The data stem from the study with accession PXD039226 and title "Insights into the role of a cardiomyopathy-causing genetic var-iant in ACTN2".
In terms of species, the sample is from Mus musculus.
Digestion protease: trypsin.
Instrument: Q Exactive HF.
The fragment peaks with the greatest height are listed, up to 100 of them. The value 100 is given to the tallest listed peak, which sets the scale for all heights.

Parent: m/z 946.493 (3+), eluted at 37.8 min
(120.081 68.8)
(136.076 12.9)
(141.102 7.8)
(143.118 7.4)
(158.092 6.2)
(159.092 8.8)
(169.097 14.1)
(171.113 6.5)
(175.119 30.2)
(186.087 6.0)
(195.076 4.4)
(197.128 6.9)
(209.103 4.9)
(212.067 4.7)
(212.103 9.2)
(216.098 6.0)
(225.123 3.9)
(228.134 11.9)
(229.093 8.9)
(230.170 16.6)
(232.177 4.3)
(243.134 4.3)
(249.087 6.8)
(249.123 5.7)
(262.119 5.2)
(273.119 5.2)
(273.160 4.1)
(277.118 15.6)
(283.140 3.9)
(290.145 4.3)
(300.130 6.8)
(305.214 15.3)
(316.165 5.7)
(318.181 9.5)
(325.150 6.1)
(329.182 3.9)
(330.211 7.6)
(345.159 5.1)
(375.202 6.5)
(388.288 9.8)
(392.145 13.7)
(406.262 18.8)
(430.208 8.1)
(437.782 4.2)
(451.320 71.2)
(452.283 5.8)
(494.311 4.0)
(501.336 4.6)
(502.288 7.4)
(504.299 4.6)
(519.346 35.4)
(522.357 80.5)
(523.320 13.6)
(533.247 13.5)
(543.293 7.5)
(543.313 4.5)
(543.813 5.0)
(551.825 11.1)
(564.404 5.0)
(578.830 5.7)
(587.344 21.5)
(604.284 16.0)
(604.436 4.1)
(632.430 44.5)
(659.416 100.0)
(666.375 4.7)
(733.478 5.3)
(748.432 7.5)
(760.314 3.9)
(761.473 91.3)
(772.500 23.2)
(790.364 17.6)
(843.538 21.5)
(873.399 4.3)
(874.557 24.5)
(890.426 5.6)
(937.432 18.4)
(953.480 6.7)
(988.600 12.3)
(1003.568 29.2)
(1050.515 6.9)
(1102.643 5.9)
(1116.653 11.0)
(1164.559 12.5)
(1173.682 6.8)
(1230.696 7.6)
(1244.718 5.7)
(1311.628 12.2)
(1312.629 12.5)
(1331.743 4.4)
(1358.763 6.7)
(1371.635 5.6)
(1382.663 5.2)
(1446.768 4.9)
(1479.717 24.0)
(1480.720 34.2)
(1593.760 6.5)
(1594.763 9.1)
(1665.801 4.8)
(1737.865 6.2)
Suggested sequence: [+304.2071]-TLLELNNAANPAFNLFWAGWDR
P(correct): 0.99
Next best: none found
Formula: C126[13C]7H194N32[15N]2O35
Explained intensity: 46%
Bond coverage: 20 of 21
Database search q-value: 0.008
Organism: Achromobacter lyticus
Neutral mass: 2836.457 Da
Termini: one end was not made by the enzyme
Order not shown by the fragments: G19-W20
Explained peaks: [(120.081, "Imm-F"), (158.092, "y1-NH3"), (159.092, "Imm-W"), (175.119, "y1"), (273.119, "y2-NH3"), (283.140, "int(ANP)"), (290.145, "y2"), (300.130, "int(NNA)"), (305.214, "intact tag"), (316.165, "int(PAF)"), (375.202, "int(FNL)"), (406.262, "b1"), (430.208, "int(NPAF)"), (501.336, "b2-H2O"), (519.346, "b2"), (533.247, "y4"), (543.293, "int(PAFNL)"), (604.284, "y5"), (604.436, "a3"), (632.430, "b3"), (733.478, "a4"), (761.473, "b4"), (790.364, "y6"), (874.557, "b5"), (937.432, "y7"), (988.600, "b6"), (1050.515, "y8"), (1102.643, "b7"), (1164.559, "y9"), (1173.682, "b8"), (1244.718, "b9"), (1311.628, "y10"), (1312.629, "y10 iso1"), (1358.763, "b10"), (1382.663, "y11"), (1479.717, "y12"), (1480.720, "y12 iso1"), (1593.760, "y13"), (1594.763, "y13 iso1")]